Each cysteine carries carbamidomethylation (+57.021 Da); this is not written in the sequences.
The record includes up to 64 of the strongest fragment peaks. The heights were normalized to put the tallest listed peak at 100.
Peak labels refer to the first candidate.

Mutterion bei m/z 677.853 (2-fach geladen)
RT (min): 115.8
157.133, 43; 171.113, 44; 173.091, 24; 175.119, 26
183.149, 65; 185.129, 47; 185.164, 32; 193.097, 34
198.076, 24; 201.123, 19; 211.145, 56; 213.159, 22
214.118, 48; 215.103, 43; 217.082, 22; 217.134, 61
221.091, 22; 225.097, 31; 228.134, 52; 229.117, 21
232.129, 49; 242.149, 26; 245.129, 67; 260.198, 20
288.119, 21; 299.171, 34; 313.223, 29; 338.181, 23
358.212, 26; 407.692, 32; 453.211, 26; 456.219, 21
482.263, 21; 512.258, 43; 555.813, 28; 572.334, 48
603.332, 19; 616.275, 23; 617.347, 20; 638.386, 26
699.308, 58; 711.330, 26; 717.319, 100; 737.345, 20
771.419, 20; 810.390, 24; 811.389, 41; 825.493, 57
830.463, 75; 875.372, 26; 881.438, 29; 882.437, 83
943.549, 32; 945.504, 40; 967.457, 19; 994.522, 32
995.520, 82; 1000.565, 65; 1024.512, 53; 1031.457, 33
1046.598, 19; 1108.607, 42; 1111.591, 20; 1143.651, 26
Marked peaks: 232.129 (y2), 638.386 (y6), 225.097 (b2), 338.181 (b3), 453.211 (b4), 616.275 (b5), 717.319 (b6), 407.692 (b7^2+), 456.219 (b8^2+), 1024.512 (b9), 214.118 (y2-18), 215.103 (y2-17), 699.308 (b6-18)
First choice: SHIDYTPPLVNV (99%)
Matched intensity: 23%
Backbone bonds with an ion: 9 of 11
From protein: M23ase beta-sheet core domain-containing protein (aq_1743, O67629)
Location: 116-127
Measured neutral mass: 1353.691 Da
Termini: one end was not made by the enzyme

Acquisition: The sample was taken from Aquifex aeolicus. Recorded for this sample: strain: VF5; material: cells; medium: SME mineral medium with thiosulfate under H2/CO2; time: late exponential phase; extract: total protein extract (5% SDS), S-Trap digestion. Proteins were digested with trypsin. Which instrument and fragmentation? Q Exactive and HCD.